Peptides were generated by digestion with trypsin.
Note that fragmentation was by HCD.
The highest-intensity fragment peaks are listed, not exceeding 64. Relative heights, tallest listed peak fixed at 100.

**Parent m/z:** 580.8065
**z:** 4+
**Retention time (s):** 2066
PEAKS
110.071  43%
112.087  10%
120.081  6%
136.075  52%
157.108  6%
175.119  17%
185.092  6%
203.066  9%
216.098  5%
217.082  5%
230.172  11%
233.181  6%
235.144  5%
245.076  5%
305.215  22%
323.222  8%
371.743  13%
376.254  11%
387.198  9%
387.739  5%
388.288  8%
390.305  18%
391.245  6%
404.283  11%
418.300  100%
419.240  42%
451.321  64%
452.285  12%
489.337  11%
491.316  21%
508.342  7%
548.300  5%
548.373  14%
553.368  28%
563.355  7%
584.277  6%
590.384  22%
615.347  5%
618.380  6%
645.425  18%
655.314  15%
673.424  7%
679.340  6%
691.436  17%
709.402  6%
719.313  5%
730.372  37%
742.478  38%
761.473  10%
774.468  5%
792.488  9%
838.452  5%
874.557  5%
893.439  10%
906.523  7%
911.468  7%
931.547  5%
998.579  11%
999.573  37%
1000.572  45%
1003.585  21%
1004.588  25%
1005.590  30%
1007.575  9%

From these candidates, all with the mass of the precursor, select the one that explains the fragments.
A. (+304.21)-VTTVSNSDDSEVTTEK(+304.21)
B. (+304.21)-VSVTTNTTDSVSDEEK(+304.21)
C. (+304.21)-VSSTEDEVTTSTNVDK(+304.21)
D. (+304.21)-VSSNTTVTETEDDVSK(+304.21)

Candidate B, (+304.21)-VSVTTNTTDSVSDEEK(+304.21). Matched b and y fragment ions: 4 for A, 10 for B, 3 for C and 3 for D.

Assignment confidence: very strong
Matched peaks:
305.215 → tag ion
404.283 → b1
451.321 → y1
491.316 → b2
590.384 → b3
673.424 → b4-H2O
691.436 → b4
709.402 → y3
774.468 → b5-H2O
792.488 → b5
906.523 → b6
911.468 → y5
1007.575 → b7